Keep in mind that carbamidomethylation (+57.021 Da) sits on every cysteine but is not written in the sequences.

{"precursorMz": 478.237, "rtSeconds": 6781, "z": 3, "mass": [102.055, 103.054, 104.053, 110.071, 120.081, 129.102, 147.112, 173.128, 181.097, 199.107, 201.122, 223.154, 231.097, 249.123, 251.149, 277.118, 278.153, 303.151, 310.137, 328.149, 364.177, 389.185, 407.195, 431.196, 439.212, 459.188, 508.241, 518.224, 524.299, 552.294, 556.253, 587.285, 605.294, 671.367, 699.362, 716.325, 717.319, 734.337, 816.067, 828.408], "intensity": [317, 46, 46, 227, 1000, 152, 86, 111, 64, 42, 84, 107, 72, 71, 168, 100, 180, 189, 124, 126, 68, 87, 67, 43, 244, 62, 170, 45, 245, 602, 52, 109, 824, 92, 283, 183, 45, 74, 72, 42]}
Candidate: HLMGLFEPTEMK, 99%
Molecular formula: C64H101N15O18S2; Monoisotopic mass: 1431.6890 Da; Share of listed intensity explained: 93%; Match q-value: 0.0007; Termini: one end was not made by the enzyme; Order not shown by the fragments: H1-L2, M3-G4
Fragment annotation:
imm. E: 102.055
imm. M: 104.053
imm. H: 110.071
imm. F: 120.081
y1-H2O: 129.102
y1: 147.112
internal PT-H2O: 181.097
internal PT: 199.107
a2: 223.154
internal TE: 231.097
internal FE-CO: 249.123
b2: 251.149
internal FE: 277.118
y2: 278.153
y5++: 303.151
internal EPT-H2O: 310.137
internal EPT: 328.149
b3-H2O: 364.177
y3-H2O: 389.185
y3: 407.195
b4: 439.212
internal PTEM: 459.188
y4: 508.241
a5: 524.299
b5: 552.294
y5-H2O: 587.285
y5: 605.294
a6: 671.367
b6: 699.362
y6-H2O: 716.325
y6: 734.337
b7: 828.408

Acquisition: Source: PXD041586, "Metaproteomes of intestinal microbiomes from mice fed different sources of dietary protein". Study of how the source of dietary protein changes gut microbiota composition and function in mice, using metaproteomics of fecal samples. Conventional and germ-free C57BL/6J mice were fed a series of defined diets (soy, casein, brown rice, yeast, pea, egg white protein at 20% or 40%) for one week each, with feces collected at the end of each week. Sample details: strain: C57BL/6J; material: feces; treatment: 20% casein protein diet. Digested with trypsin. Instrument = Q Exactive HF; fragmentation = HCD.